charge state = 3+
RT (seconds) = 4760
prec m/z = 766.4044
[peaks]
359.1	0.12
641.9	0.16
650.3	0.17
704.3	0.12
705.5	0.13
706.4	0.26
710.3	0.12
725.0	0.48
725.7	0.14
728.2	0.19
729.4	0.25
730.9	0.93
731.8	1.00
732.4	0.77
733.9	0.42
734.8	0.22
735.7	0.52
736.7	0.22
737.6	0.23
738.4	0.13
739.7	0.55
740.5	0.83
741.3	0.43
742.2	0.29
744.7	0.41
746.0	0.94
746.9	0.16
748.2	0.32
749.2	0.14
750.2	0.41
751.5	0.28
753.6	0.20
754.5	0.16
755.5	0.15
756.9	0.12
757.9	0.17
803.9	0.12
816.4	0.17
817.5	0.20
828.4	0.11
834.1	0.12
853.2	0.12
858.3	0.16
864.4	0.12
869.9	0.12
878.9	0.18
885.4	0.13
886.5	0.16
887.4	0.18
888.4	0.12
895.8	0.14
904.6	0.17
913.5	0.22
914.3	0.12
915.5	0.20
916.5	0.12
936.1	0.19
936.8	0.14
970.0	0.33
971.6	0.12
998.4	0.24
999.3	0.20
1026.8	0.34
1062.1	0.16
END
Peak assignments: 732.4 -> b14-H2O^2; 1026.8 -> b20^2; 970.0 -> b19^2; 729.4 -> y7; 998.4 -> b9; 913.5 -> b18^2; 887.4 -> y9; 650.3 -> y13^2; 816.4 -> y8; 1062.1 -> b21^2; 738.4 -> b7-H2O; 885.4 -> b8; 359.1 -> y3; 888.4 -> y9 isotope; 864.4 -> y17^2
Candidate: (+57.02)-TALINADELPTDVASGEALLAR, less likely, 35%
Measured neutral mass: 2296.191 Da

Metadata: Proteolysis was carried out with trypsin. The experiment used CID for fragmentation. Low-resolution MS/MS; allow 0.5 m/z on fragment masses.